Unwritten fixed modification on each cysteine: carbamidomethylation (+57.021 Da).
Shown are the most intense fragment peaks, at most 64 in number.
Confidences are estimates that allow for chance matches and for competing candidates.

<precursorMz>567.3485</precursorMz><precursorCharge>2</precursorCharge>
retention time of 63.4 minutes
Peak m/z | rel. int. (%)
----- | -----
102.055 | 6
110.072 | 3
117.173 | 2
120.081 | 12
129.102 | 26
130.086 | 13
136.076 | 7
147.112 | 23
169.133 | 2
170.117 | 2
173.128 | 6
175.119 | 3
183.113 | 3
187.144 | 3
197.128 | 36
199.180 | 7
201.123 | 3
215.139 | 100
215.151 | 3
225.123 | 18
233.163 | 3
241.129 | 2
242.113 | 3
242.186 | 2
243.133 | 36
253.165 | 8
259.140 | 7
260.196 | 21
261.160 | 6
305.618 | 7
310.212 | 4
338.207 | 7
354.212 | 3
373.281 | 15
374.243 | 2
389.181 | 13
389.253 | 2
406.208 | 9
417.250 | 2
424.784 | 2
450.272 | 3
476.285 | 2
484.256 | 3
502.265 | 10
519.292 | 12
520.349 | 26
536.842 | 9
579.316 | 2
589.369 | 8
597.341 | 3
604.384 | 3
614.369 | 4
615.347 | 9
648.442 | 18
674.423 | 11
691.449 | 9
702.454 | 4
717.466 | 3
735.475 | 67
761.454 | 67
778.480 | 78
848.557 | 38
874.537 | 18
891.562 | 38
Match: ELISK[Carbamyl]FLLK (prob. 90%)
Modified residues: carbamylation on K5
Precursor mass error: -2.8 ppm
Matched intensity: 66%
Bonds covered: 7 of 8
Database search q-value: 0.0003
From protein: Serine (or cysteine) peptidase inhibitor, clade A, member 1C (Serpina1c, A0A0R4J0X5)
Residues the ladder does not order: E1-L2
Explained peaks: a2 = 215.139, y6 = 778.480, y6-NH3 = 761.454, y7 = 891.562, b2 = 243.133, y4 = 520.349, y1-H2O = 129.102, y1 = 147.112, y2 = 260.196, y7-NH3 = 874.537, b2-H2O = 225.123, y3 = 373.281, y1-NH3 = 130.086, F immonium = 120.081, int. ISK[Carbamyl]F = 519.292, y5-NH3 = 674.423, int. SK[Carbamyl]F = 406.208, y5 = 691.449, b3-H2O = 338.207, int. SK[Carbamyl] = 259.140, int. IS-CO = 173.128, a1 = 102.055, int. FL = 261.160, int. IS = 201.123, int. FL-CO = 233.163, int. IS-H2O = 183.113, y2-H2O = 242.186, int. FLL = 374.243, int. SK[Carbamyl]-H2O = 241.129

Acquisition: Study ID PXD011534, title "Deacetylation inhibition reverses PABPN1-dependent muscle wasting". The sample under study is from Mus musculus. The study asks how reduced PABPN1 levels cause muscle wasting by comparing proteome and acetylome of mouse muscles expressing shRNA against PABPN1 with control muscles. Acetylated peptides were enriched with anti-acetyl-lysine beads and analysed alongside total proteomes. Experimental condition: genotype: PABPN1 knockdown (shRNA); extract: acetyl-lysine peptide enrichment. Digestion protease: trypsin. Data acquired on Q Exactive.